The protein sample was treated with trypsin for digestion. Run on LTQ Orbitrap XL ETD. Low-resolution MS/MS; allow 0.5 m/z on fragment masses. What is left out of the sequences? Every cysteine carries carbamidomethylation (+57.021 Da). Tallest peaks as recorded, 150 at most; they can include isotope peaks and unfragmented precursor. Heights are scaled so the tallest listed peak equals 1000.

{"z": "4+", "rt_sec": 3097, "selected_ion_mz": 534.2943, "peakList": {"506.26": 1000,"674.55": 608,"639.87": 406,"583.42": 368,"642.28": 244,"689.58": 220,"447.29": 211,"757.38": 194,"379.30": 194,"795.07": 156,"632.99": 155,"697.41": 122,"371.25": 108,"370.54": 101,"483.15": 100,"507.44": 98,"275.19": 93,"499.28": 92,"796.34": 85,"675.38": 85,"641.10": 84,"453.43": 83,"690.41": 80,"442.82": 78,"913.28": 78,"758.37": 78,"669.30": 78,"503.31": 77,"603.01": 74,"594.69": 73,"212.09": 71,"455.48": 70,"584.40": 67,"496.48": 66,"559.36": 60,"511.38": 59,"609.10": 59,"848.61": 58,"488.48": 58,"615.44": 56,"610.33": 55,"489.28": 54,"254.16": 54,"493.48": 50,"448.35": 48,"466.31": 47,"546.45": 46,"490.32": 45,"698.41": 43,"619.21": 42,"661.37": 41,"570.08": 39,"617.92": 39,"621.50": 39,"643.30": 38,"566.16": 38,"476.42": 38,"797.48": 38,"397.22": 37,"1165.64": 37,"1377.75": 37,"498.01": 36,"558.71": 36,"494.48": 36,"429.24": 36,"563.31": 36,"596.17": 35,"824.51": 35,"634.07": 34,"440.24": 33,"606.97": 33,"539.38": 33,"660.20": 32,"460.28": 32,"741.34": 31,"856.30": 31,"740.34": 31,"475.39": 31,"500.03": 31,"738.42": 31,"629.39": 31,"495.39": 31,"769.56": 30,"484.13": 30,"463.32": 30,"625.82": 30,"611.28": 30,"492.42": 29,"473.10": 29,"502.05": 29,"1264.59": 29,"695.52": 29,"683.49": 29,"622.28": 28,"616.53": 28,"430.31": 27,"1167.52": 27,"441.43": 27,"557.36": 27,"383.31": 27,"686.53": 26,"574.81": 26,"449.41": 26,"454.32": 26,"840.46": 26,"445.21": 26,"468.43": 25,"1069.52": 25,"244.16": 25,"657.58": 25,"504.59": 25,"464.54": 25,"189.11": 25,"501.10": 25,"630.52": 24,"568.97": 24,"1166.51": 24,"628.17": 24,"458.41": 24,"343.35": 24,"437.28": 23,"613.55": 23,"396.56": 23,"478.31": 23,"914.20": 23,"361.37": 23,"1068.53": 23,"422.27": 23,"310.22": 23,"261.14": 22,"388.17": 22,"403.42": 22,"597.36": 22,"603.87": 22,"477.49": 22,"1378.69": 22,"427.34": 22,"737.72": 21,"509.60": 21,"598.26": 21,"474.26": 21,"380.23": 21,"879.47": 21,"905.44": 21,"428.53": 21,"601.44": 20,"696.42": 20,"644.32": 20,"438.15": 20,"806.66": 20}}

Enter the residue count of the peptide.
A total of 19 residues.

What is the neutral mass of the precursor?
By the relation M = (m/z − 1.00728) × 4, M is 2133.148 Da.

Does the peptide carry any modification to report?
No, none.

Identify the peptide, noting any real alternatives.
1. IPVEAEEHLFLVPNVGDKK: 99%

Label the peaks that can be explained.
275.19	y2 +KK
447.29	y4 +GD
757.38	y7 +PNV
379.30	y7 2+
499.28	y13 3+
674.55	y18 3+
310.22	b3 +IPV
905.44	b8
453.43	b8 2+
1165.64	b10 +LF
583.42	b10 2+
639.87	b11 2+ +L
1377.75	b12 +V
689.58	b12 2+
795.07	b14 2+ +PN
642.28	y17 3+ or y6-H2O
448.35	y4 iso1
758.37	y7 iso1
1166.51	b10 iso1
1378.69	b12 iso1